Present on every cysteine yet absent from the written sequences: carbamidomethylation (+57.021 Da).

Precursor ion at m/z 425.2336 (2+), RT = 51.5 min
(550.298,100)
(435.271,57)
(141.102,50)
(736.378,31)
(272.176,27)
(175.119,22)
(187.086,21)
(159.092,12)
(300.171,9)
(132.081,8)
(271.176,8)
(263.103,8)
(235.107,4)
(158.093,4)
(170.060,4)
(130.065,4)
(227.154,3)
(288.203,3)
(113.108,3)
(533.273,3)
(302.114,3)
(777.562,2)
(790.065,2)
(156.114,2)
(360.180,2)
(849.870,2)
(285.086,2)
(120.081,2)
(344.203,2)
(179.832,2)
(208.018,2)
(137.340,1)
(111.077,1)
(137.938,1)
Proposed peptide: LWDFLR - 50%; else IWDFLR - 50%
These differ only by I and L, which have the same mass.
Observed mass: 848.453 Da
Interpreted peaks (best match): imm F (120.081) | y1-17 (158.093) | imm W (159.092) | y1 (175.119) | internal-DF-28 (235.107) | internal-DF (263.103) | y2-17 (271.176) | a2 (272.176) | y2 (288.203) | b2 (300.171) | internal-WD (302.114) | y5-17^2+ (360.180) | y3 (435.271) | y4-17 (533.273) | y4 (550.298) | y5 (736.378)

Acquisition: Species: Homo sapiens. Cleaved with trypsin. Fragmentation used: HCD.